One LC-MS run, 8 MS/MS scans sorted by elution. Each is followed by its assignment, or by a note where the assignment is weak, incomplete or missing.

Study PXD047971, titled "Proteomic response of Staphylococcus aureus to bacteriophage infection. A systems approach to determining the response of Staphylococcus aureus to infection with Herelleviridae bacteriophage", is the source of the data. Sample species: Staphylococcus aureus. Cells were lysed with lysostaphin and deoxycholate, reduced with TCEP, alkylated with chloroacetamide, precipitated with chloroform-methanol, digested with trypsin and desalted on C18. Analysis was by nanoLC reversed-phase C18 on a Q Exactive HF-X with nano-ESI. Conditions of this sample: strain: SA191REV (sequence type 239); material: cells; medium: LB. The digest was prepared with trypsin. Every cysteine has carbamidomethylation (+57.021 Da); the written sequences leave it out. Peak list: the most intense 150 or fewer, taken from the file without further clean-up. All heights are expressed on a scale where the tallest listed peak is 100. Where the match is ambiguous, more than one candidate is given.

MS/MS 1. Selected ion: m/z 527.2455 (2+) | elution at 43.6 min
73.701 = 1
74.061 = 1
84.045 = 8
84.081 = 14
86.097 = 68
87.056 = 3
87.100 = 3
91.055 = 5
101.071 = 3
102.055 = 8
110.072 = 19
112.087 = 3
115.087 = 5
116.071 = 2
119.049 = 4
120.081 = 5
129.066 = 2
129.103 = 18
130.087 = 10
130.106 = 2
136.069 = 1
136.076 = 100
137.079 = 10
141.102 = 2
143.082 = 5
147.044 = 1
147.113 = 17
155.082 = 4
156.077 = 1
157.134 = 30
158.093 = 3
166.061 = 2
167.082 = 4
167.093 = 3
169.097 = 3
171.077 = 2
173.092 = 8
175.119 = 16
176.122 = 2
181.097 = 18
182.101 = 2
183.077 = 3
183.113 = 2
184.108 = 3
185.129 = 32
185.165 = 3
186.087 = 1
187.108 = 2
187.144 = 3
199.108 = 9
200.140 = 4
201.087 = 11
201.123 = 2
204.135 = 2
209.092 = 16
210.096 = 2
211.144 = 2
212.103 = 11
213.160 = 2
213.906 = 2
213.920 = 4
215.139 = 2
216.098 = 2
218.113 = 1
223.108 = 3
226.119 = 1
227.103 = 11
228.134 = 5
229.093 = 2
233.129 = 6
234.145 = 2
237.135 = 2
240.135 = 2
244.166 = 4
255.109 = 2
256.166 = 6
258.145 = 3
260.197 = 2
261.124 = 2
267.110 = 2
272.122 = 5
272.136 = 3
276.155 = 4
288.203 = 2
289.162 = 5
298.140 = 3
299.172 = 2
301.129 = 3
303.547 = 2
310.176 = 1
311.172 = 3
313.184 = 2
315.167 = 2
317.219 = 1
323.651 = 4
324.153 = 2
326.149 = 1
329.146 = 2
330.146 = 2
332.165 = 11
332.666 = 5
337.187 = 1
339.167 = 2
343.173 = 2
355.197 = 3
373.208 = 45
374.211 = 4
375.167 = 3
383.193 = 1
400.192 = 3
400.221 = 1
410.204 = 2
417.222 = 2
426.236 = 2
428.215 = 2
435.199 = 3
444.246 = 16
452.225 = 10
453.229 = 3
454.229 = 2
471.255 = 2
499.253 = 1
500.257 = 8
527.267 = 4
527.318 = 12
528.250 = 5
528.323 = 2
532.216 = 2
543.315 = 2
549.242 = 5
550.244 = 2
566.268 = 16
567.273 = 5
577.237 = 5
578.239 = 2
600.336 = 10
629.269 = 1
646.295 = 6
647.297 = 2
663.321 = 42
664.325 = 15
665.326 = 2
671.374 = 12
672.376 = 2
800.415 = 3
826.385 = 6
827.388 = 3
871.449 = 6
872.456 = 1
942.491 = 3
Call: EPYPNYNR selected as M+1
Reliability: 0.99
Theoretical neutral mass: 1051.4723 Da
Fragment matches:
y1 +R	175.119
y2 +N	289.162
y3 +Y	452.225
y4 +N	566.268
y5 +P	663.321
y5++	332.165
y6 +Y	826.385
b2 +EP	227.103
y1-NH3	158.093
y2-NH3	272.136
y3-NH3	435.199
y4-NH3	549.242
y5-NH3	646.295
y5-NH3++	323.651
b2-H2O	209.092
a1	102.055
a2	199.108
internal YPN	375.167
imm(E-H2O)	84.045
imm(N)	87.056
imm(R-NH3)	112.087
imm(Y)	136.076
imm(Y) 13C	137.079
y1 13C	176.122
b2-H2O 13C	210.096
y5-NH3++ 13C	324.153
y5++ 13C	332.666
y3 13C	453.229
y4-NH3 13C	550.244
y4 13C	567.273
y5-NH3 13C	647.297
y5 13C	664.325
y5 13C2	665.326
y6 13C	827.388

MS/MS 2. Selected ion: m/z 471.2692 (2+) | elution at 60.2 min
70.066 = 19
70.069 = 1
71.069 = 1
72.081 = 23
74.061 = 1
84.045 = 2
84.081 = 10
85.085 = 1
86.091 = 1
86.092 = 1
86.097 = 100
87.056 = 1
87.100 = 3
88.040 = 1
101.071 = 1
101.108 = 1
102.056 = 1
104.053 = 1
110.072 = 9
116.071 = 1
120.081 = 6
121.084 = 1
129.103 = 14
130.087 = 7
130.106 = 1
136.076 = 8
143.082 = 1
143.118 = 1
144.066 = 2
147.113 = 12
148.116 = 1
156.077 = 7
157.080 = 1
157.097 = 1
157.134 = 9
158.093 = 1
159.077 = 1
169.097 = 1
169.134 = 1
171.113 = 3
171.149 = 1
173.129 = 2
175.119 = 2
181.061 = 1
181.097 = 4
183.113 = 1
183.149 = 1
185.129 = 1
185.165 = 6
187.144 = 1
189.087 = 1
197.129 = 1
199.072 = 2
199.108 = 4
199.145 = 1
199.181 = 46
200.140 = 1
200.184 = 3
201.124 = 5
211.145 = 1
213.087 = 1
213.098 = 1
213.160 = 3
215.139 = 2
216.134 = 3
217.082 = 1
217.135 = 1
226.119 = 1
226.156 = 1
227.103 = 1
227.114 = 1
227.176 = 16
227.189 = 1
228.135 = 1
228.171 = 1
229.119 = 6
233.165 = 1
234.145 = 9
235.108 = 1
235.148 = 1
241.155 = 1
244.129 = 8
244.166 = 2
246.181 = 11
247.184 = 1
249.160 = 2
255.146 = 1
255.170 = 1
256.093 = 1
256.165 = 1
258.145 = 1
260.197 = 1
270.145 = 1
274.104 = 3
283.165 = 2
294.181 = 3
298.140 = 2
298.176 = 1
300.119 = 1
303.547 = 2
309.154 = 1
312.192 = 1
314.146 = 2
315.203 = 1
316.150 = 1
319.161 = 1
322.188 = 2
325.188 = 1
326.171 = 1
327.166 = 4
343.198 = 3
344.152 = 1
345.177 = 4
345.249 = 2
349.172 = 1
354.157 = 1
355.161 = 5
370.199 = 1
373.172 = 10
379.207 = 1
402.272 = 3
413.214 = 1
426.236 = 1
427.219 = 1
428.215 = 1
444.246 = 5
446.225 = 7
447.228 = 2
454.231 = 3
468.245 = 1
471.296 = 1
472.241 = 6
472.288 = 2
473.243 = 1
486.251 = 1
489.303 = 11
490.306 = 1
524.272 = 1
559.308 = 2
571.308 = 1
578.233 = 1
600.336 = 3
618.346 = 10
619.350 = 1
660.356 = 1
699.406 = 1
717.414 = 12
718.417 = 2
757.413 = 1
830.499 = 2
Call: ALPTLPDSK
Reliability: 0.95
Theoretical neutral mass: 940.5229 Da
Fragment matches:
y1 +K	147.113
y2 +S	234.145
y3 +D	349.172
y4 +P	446.225
y5 +L	559.308
y6 +T	660.356
y7 +P	757.413
y7++	379.207
b2 +AL	185.129
y1-H2O	129.103
y1-NH3	130.087
y2-H2O	216.134
y4-H2O	428.215
a2	157.134
internal LPT-H2O	294.181
internal PDS	300.119
internal LPT	312.192
internal LPD	326.171
internal TLPD	427.219
internal PTLPD	524.272
imm(P)	70.066
imm(T)	74.061
imm(K-NH3)	84.081
imm(L/I)	86.097
imm(D)	88.040
imm(K)	101.108
imm(P) 13C	71.069
imm(K-NH3) 13C	85.085
imm(L/I) 13C	87.100
y1-H2O 13C	130.106
y1 13C	148.116
y2 13C	235.148
y4 13C	447.228

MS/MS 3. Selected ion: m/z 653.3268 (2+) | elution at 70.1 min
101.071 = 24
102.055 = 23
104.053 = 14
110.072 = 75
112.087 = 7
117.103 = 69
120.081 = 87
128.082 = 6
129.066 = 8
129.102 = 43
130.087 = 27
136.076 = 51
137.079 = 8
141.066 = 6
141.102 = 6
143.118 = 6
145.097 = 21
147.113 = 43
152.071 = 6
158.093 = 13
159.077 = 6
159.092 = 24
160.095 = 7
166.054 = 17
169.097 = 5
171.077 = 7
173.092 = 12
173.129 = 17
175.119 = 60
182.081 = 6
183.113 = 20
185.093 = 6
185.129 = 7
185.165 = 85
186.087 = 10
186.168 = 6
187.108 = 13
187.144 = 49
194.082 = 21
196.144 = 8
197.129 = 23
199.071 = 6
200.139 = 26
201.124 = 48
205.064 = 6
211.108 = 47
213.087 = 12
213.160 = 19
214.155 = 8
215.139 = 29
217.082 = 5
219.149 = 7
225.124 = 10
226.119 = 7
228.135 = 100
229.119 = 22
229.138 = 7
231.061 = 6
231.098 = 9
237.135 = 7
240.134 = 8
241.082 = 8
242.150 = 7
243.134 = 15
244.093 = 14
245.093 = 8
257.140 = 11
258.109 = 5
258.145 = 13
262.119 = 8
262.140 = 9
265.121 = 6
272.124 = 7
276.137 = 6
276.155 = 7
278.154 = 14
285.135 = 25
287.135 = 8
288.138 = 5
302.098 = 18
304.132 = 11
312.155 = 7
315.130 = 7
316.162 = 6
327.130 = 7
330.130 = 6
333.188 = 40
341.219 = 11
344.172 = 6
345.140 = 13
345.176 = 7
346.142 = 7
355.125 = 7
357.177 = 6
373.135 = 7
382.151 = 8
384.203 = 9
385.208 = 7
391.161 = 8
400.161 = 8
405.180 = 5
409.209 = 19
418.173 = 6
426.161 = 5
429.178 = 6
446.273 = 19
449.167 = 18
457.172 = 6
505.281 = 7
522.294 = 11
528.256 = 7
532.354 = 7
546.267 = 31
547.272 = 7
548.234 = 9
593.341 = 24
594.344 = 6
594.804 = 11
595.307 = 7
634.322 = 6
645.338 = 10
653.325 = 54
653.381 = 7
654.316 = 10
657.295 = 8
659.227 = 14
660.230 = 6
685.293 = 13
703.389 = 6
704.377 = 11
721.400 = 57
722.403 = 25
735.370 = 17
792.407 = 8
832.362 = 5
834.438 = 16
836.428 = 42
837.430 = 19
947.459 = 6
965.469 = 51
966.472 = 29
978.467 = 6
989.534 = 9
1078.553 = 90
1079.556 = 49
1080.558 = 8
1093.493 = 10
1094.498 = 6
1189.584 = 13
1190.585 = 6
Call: IVDDAFVHFDK
Reliability: 0.95
Theoretical neutral mass: 1304.6401 Da
Fragment matches:
y1 +K	147.113
y2 +D	262.140
y3 +F	409.209
y4 +H	546.267
y5 +V	645.338
y6 +F	792.407
y8 +DA	978.467
y9 +D	1093.493
b2 +IV	213.160
y1-H2O	129.102
y1-NH3	130.087
y4-H2O	528.256
a2	185.165
precursor++	653.325
internal DDA	302.098
internal VDD	330.130
internal FVH	384.203
internal HFD	400.161
internal DDAF	449.167
imm(H)	110.072
imm(F)	120.081
a2 13C	186.168
y4 13C	547.272
y9 13C	1094.498

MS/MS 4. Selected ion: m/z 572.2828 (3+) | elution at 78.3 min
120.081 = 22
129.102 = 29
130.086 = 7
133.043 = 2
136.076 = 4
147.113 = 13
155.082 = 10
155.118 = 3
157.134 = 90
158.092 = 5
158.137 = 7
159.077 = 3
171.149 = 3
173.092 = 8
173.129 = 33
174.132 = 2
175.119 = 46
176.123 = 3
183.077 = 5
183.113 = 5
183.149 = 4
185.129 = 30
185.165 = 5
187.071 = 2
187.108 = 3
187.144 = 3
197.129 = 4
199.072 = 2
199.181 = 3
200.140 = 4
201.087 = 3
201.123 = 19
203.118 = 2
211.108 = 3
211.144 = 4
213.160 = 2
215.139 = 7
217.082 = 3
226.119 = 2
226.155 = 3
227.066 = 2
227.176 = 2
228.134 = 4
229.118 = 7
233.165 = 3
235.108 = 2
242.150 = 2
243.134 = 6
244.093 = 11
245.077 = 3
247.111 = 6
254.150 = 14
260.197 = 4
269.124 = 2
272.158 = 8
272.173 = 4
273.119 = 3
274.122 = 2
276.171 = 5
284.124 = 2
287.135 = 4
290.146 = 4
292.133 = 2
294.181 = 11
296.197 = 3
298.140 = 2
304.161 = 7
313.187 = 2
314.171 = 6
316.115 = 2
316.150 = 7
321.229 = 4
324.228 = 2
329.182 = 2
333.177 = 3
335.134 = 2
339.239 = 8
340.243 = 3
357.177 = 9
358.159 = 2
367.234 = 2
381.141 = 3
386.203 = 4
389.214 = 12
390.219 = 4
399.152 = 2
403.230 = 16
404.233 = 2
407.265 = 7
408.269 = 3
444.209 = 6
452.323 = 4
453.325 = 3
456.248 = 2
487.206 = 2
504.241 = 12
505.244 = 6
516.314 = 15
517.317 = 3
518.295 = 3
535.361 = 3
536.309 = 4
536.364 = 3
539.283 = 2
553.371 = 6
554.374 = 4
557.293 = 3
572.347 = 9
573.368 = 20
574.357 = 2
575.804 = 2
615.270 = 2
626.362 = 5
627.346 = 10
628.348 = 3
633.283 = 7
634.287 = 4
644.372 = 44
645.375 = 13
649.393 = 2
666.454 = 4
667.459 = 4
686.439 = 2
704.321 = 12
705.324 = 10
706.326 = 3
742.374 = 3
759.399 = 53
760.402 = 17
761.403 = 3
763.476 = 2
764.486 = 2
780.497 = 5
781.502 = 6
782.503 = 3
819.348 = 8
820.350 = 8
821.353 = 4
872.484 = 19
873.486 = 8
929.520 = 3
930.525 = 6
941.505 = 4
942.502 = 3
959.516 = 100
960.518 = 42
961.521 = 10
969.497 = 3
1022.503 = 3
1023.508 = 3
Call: EATDFKEEDIELFK selected as M+1
Reliability: 0.90
Theoretical neutral mass: 1712.8145 Da
Fragment matches:
y1 +K	147.113
y2 +F	294.181
y3 +L	407.265
y4 +E	536.309
y5 +I	649.393
y8 +EED	1022.503
y9++ +K	575.804
b2 +EA	201.087
y1-H2O	129.102
y1-NH3	130.086
y2-H2O	276.171
y4-H2O	518.295
b2-H2O	183.077
b3-H2O	284.124
b4-H2O	399.152
a2	173.092
imm(F)	120.081
y3 13C	408.269
y8 13C	1023.508

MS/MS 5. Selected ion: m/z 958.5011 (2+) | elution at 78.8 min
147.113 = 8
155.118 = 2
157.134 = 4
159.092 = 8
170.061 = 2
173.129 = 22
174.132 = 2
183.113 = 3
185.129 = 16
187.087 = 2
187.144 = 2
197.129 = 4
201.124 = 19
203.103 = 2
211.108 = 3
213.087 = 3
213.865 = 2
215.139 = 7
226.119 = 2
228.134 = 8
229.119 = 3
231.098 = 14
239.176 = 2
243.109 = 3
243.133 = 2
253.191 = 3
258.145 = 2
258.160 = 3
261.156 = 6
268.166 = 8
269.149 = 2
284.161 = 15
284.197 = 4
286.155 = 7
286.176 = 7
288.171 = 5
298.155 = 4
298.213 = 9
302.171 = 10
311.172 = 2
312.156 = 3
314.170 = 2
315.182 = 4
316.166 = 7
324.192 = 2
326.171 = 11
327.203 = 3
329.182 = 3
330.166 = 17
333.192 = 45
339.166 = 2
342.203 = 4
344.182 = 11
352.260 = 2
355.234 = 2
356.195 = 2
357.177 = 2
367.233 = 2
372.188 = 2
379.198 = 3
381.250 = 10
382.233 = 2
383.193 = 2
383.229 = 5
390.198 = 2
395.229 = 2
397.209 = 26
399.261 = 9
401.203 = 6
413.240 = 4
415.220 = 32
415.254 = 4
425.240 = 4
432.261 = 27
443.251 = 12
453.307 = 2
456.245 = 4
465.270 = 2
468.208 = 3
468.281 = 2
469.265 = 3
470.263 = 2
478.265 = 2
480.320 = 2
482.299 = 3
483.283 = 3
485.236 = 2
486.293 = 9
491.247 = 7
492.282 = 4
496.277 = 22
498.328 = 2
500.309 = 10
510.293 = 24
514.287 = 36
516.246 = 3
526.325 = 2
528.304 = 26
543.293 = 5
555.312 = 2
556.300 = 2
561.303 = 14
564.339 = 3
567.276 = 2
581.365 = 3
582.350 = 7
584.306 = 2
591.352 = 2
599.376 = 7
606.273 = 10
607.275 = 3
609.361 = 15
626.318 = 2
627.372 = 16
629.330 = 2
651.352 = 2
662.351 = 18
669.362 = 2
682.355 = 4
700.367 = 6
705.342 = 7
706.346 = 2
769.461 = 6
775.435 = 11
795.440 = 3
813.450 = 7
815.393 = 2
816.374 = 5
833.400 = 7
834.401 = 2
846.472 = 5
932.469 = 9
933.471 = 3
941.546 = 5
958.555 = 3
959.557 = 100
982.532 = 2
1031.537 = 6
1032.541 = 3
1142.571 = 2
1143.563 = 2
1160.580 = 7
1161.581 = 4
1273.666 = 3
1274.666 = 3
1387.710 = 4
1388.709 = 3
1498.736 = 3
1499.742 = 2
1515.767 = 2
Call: TVTVQNLEVVQVDTENK
Reliability: 0.99
Theoretical neutral mass: 1914.9898 Da
Fragment matches:
y1 +K	147.113
y2 +N	261.156
y3 +E	390.198
y4 +T	491.247
y5 +D	606.273
y6 +V	705.342
y7 +Q	833.400
y8 +V	932.469
y9 +V	1031.537
y10 +E	1160.580
y11 +L	1273.666
y12 +N	1387.710
y13 +Q	1515.767
b2 +TV	201.124
b3 +T	302.171
y3-H2O	372.188
y7-H2O	815.393
y7-NH3	816.374
y10-H2O	1142.571
y13-NH3	1498.736
b2-H2O	183.113
b3-H2O	284.161
b4-H2O	383.229
b6-NH3	626.318
a2	173.129
a2 13C	174.132
y5 13C	607.275
y6 13C	706.346
y7 13C	834.401
y8 13C	933.471
y9 13C	1032.541
y10 13C	1161.581
y11 13C	1274.666
y12 13C	1388.709
y13-NH3 13C	1499.742

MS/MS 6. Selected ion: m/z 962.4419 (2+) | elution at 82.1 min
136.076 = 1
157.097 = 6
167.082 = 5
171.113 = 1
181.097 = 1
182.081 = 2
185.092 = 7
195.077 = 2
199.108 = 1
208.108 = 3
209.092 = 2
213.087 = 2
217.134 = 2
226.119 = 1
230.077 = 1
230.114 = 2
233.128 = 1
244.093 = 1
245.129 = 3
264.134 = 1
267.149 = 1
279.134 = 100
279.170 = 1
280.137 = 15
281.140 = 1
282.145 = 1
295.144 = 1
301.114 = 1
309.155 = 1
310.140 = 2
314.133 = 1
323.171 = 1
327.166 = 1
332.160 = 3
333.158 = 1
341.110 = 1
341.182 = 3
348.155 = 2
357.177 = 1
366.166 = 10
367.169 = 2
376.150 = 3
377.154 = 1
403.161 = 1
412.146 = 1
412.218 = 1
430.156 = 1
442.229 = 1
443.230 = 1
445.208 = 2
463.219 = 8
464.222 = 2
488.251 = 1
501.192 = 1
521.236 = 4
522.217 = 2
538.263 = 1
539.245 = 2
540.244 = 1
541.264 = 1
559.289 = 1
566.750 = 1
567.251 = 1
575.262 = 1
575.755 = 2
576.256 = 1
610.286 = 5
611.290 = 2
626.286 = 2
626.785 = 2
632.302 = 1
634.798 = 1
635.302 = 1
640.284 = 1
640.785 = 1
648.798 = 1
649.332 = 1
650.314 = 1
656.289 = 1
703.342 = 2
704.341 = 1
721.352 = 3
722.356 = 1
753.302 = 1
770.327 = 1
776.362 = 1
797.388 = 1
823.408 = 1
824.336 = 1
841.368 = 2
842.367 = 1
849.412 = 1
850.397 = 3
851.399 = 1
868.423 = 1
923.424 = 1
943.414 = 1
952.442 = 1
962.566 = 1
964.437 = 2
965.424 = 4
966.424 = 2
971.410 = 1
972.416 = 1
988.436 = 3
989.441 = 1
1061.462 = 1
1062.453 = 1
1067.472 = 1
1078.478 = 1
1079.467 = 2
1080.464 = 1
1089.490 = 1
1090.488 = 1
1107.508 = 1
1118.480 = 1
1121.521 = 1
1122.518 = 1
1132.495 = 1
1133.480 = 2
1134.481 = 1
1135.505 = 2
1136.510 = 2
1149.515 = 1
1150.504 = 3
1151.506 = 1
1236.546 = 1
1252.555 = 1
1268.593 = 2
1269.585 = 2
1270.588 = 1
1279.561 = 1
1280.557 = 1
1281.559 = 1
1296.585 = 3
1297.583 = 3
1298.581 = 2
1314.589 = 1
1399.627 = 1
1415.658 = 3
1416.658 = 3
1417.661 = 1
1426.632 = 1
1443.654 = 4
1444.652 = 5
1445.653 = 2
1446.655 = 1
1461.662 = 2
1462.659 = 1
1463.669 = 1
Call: QPTPDKAEDNAFFPSPY
Reliability: 0.90
Theoretical neutral mass: 1922.8687 Da
Fragment matches:
y1 +Y	182.081
y2 +P	279.134
y3 +S	366.166
y4 +P	463.219
y5 +F	610.286
b2 +QP	226.119
b3 +T	327.166
b5 +PD	539.245
b12	1314.589
b13 +F	1461.662
y3-H2O	348.155
y4-H2O	445.208
y15-NH3++	841.368
b2-H2O	208.108
b2-NH3	209.092
b3-H2O	309.155
b3-NH3	310.140
b5-H2O	521.236
b5-NH3	522.217
b6-H2O	649.332
b6-NH3	650.314
b7-NH3	721.352
b8-H2O	849.412
b8-NH3	850.397
b9-H2O	964.437
b9-NH3	965.424
b10-H2O	1078.478
b10-NH3	1079.467
b11-H2O	1149.515
b11-NH3	1150.504
b11-H2O++	575.262
b11-NH3++	575.755
b12-H2O	1296.585
b12-H2O++	648.798
b13-H2O	1443.654
internal PS-CO	157.097
internal PS-H2O	167.082
internal PT-CO	171.113
internal PT-H2O	181.097
internal PS	185.092
internal PT	199.108
internal PD	213.087
internal FP-CO	217.134
internal DN	230.077
internal FP	245.129
internal PSP-H2O	264.134
internal FF-CO	267.149
internal PSP	282.145
internal FF	295.144
internal DNA	301.114
internal TPD	314.133
internal FPS	332.160
internal NAF	333.158
internal PDK	341.182
internal PDKA	412.218
internal AEDN	430.156
internal TPDK	442.229
internal PDKAE	541.264
internal PDKAED	656.289
imm(Y)	136.076
y2 13C	280.137
y2 13C2	281.140
y3 13C	367.169
y4 13C	464.222
b5 13C	540.244
b11-NH3++ 13C	576.256
y5 13C	611.290
b7-NH3 13C	722.356
b8-NH3 13C	851.399
b9-NH3 13C	966.424
b10-NH3 13C	1080.464
b11-NH3 13C	1151.506
b12-H2O 13C	1297.583
b12-H2O 13C2	1298.581
b13-H2O 13C	1444.652
b13-H2O 13C2	1445.653
b13-H2O 13C3	1446.655
b13 13C	1462.659
b13 13C2	1463.669

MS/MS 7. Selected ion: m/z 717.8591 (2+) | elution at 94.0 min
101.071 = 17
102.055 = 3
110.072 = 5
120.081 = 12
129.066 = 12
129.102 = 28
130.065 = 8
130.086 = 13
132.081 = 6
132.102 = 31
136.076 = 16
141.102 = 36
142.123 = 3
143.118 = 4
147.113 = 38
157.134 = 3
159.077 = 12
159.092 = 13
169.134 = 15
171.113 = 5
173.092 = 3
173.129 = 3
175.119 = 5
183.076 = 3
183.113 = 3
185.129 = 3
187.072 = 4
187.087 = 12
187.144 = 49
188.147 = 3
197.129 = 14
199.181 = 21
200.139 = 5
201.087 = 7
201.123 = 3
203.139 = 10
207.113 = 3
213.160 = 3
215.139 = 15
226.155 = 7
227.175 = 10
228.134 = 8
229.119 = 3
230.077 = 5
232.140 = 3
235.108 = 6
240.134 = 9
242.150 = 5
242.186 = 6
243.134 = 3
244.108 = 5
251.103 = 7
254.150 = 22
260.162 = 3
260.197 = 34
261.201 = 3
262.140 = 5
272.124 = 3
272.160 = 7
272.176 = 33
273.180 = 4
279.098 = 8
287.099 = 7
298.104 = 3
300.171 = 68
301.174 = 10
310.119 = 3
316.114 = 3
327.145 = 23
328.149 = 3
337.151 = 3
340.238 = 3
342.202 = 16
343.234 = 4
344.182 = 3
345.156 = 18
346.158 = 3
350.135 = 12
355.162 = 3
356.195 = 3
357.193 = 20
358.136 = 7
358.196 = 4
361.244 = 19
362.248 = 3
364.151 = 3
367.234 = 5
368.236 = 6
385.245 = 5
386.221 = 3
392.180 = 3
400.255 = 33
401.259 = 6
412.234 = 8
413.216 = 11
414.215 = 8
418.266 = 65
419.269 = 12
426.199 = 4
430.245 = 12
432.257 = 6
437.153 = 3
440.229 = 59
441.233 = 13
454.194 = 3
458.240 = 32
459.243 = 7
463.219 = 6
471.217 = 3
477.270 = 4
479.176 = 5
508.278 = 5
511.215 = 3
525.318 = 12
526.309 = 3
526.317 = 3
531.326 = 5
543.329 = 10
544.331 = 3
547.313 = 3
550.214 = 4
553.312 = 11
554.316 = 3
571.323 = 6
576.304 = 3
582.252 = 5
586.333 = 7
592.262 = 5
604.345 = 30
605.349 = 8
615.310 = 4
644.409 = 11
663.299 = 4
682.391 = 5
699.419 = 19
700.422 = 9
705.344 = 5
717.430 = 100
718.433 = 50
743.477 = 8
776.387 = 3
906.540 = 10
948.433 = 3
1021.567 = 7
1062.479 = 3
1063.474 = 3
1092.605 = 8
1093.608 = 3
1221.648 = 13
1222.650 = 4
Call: LLDYAEAGDNIGAL
Reliability: 0.80
Fragment matches:
y1 +L	132.102
y2 +A	203.139
y3 +G	260.162
b2 +LL	227.175
b3 +D	342.202
b5 +YA	576.304
b6 +E	705.344
b7 +A	776.387
b9 +GD	948.433
b10 +N	1062.479
y2-H2O	185.129
y3-H2O	242.150
a2	199.181
imm(E)	102.055
imm(Y)	136.076
b10 13C	1063.474

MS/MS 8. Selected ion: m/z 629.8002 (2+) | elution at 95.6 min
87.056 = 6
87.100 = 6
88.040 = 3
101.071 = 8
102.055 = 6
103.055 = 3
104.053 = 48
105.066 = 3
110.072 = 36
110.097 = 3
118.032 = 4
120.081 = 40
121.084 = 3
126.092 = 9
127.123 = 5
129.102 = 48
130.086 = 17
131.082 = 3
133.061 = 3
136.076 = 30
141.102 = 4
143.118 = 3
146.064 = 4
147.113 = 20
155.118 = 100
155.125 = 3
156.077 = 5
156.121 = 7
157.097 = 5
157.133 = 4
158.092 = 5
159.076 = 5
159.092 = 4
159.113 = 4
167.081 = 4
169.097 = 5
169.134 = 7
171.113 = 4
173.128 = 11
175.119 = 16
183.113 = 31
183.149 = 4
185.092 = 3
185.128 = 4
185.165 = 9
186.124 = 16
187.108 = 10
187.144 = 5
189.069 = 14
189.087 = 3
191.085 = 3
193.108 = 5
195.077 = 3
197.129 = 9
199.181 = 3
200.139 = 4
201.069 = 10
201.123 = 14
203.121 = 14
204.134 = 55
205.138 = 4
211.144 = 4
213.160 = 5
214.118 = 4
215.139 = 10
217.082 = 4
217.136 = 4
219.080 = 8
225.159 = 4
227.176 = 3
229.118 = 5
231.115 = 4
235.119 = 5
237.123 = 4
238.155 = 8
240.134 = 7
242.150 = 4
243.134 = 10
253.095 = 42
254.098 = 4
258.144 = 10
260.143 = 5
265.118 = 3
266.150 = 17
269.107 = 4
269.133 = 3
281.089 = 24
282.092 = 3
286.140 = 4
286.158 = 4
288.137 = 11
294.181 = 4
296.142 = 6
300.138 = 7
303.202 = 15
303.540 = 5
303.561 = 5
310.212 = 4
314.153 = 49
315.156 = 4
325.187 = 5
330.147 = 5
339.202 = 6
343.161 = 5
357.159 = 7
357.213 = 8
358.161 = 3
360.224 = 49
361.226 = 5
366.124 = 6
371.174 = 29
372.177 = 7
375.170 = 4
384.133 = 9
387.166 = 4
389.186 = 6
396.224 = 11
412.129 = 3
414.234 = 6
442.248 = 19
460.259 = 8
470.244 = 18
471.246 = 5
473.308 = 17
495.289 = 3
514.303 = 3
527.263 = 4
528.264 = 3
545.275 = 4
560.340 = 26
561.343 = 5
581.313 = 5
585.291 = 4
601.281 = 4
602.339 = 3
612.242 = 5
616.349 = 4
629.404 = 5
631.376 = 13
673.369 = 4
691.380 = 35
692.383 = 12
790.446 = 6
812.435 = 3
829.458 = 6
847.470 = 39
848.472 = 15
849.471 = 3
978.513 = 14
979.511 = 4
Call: S[Phospho]IMGVMSLGVGK
Reliability: 0.98
Theoretical neutral mass: 1257.5862 Da
Fragment matches:
y1 +K	147.113
y2 +G	204.134
y3 +V	303.202
y4 +G	360.224
y5 +L	473.308
y6 +S	560.340
y7 +M	691.380
y8 +V	790.446
y9 +G	847.470
y10 +M	978.513
b2 +S[Phospho]I	281.089
b3 +M	412.129
y1-H2O	129.102
y1-NH3	130.086
y2-H2O	186.124
y2-NH3	187.108
y7-H2O	673.369
y9-H2O	829.458
b2-H3PO4	183.113
b3-H3PO4	314.153
b4-H3PO4	371.174
b5-H3PO4	470.244
b6-H3PO4	601.281
a2	253.095
a3	384.133
internal LG-CO	143.118
internal GV	157.097
internal LG	171.113
internal SL-CO	173.128
internal MG	189.069
internal MS-CO	191.085
internal MS-H2O	201.069
internal SL	201.123
internal VM-CO	203.121
internal GVG	214.118
internal MS	219.080
internal VM	231.115
internal SLG-H2O	240.134
internal SLG	258.144
internal MGV	288.137
internal SLGV	357.213
internal GVMS	375.170
internal MSLG	389.186
imm(M)	104.053
y2 13C	205.138
a2 13C	254.098
b2 13C	282.092
b3-H3PO4 13C	315.156
y4 13C	361.226
b4-H3PO4 13C	372.177
b5-H3PO4 13C	471.246
y6 13C	561.343
y7 13C	692.383
y9 13C	848.472
y9 13C2	849.471
y10 13C	979.511